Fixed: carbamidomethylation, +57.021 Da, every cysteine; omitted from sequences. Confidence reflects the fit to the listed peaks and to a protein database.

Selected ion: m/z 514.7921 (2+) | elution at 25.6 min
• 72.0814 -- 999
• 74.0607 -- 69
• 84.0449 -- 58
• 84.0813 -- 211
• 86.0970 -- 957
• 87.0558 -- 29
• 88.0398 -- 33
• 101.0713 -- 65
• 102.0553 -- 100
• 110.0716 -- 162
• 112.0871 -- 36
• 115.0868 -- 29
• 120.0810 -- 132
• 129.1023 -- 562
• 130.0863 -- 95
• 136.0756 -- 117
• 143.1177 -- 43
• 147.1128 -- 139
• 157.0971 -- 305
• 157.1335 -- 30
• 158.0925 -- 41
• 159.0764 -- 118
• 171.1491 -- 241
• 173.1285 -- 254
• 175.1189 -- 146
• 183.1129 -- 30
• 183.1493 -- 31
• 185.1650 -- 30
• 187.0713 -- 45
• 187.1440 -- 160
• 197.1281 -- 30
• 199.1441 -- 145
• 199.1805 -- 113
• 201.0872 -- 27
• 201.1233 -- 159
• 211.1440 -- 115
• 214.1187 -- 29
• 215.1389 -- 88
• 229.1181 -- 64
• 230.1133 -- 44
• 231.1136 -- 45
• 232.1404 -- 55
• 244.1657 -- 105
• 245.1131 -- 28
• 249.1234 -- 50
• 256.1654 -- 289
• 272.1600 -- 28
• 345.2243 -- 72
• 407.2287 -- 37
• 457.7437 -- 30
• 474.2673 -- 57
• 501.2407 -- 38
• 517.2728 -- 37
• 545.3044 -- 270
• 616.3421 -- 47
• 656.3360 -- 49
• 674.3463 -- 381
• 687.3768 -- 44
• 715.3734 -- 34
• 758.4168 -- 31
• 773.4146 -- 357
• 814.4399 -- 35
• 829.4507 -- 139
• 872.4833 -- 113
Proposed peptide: GVVVEAELGR (near certain)
Mods: none
Error: +3.3 ppm
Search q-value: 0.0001
Neutral mass: 1027.570 Da
Peaks accounted for:
72.0814: immonium V
86.0970: immonium L/I
129.1023: a2
674.3463: y6
773.4146: y7
157.0971: b2
256.1654: b3
545.3044: y5
171.1491: int(VV-CO)
201.1233: int(VE-CO)
175.1189: y1
199.1441: int(VV)
872.4833: y8
102.0553: immonium E
345.2243: y3
229.1181: int(VE)
84.0449: immonium E-H2O
474.2673: y4
232.1404: y2
656.3360: y6-H2O
158.0925: y1-NH3
112.0871: immonium R-NH3
201.0872: int(EA)

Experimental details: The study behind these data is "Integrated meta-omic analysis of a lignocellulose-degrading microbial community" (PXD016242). Sample conditions: organism: SEM1b microbial consortium (Ruminiclostridium thermocellum, Coprothermobacter proteolyticus, Methanothermobacter thermautotrophicus and others); material: cells from culture; medium: spruce cellulose medium; time: 23 h. The protein sample was treated with trypsin for digestion. Note that the data were acquired on Q Exactive with HCD fragmentation.